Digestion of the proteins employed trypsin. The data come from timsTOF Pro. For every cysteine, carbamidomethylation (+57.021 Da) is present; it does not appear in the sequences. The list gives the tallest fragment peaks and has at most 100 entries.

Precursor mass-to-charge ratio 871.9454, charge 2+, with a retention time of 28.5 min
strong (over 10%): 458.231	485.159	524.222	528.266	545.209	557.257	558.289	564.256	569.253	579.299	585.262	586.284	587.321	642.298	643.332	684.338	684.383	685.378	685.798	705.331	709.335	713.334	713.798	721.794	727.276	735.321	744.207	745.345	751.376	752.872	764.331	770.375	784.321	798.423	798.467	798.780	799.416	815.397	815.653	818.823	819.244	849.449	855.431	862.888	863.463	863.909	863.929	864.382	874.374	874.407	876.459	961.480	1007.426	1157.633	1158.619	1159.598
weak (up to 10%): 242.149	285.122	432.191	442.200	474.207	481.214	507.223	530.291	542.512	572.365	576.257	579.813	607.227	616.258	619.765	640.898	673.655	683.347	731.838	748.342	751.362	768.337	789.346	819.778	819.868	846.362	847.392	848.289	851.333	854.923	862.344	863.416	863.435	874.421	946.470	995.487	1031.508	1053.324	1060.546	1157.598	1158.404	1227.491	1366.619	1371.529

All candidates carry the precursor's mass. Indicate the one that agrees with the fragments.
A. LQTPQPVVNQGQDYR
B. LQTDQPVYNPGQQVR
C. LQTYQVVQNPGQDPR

B
For the b and y ions, the match counts are 3 for A, 14 for B and 3 for C.

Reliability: 99%
Peak labels: 684.38 y6+; 586.28 b5+; 961.48 y8+; 798.42 y7+; 458.23 b4+; 587.32 y5+; 643.33 y11++; 558.29 a5+; 815.40 y14++; 751.38 y13++; 569.25 b5-NH3+; 579.30 y10++; 863.44 precursor-NH3++; 683.35 b6+; 1157.60 y10+; 242.15 b2+; 1060.55 y9+